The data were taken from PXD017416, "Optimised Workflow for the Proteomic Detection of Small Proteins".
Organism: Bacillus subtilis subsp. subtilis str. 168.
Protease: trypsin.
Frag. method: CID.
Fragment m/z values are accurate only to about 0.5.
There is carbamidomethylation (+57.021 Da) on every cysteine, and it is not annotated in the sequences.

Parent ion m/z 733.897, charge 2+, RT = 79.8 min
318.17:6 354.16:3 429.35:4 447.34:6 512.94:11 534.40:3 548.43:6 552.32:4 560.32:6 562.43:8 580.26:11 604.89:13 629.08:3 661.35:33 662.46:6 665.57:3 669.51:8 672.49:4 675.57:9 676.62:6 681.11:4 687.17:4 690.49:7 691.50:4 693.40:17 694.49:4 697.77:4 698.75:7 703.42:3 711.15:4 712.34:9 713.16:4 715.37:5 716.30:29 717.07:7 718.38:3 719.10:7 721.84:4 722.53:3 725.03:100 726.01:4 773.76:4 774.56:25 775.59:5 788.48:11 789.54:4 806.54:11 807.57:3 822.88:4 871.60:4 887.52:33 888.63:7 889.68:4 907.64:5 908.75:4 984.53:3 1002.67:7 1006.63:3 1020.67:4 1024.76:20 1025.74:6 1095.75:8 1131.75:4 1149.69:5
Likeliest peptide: EELAHLITIENGK
Confidence: confident, 99%
PTMs: none
Calculated monoisotopic mass: 1465.7777 Da
Share of listed intensity explained: 70%
Protein match: Malonate-semialdehyde dehydrogenase (iolA, P42412)
Position in protein: 84-96
Organism: Bacillus subtilis
Residues whose order the peaks leave open: N11-K13
Peak assignments:
- y(3), 318.17
- b(3)-H2O, 354.16
- y(4)-H2O, 429.35
- y(4), 447.34
- y(9) 2+, 512.94
- a(5), 552.32
- y(5), 560.32
- b(5)-H2O, 562.43
- b(5), 580.26
- y(11) 2+, 604.89
- y(6), 661.35
- y(6) isotope, 662.46
- b(6)-H2O, 675.57
- b(6), 693.40
- b(6) isotope, 694.49
- p-H2O 2+, 725.03
- y(7), 774.56
- y(7) isotope, 775.59
- b(7)-H2O, 788.48
- b(7)-H2O isotope, 789.54
- b(7), 806.54
- b(7) isotope, 807.57
- y(8), 887.52
- y(8) isotope, 888.63
- b(8), 907.64
- b(9)-H2O, 1002.67
- y(9)-H2O, 1006.63
- b(9), 1020.67
- y(9), 1024.76
- y(9) isotope, 1025.74
- y(10), 1095.75
- b(10)-H2O, 1131.75
- b(10), 1149.69